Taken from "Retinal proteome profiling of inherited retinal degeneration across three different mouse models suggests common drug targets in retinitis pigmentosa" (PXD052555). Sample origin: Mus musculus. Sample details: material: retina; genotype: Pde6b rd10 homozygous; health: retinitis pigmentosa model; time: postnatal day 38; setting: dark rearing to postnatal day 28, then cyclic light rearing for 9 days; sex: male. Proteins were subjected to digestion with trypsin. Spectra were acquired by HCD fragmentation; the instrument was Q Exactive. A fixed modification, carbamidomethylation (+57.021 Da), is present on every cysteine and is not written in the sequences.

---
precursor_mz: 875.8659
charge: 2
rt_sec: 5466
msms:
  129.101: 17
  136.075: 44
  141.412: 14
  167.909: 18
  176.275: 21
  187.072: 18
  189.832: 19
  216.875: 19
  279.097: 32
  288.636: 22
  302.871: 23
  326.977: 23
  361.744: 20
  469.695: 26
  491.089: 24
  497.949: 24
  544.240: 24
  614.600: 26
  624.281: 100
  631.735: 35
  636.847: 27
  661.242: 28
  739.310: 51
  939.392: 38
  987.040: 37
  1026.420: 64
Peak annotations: 624.281: y5 | 739.310: y6 | 939.392: y8 | 1026.420: y9 | 187.072: b2 | 129.101: y1-H2O | 136.075: imm(Y)
Peptide: EGFYDLSAEDPYGCK
Estimated confidence: 90%
Modifications: only the fixed ones; Molecular formula: C77H107N17O28S; Calculated mass: 1749.7192 Da; Error: -1.1 ppm; Matched intensity: 42%; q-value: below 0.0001; Source protein: Laminin subunit beta-1 (Lamb1, P02469); Protein positions: 442-456; Neutral mass: 1749.717 Da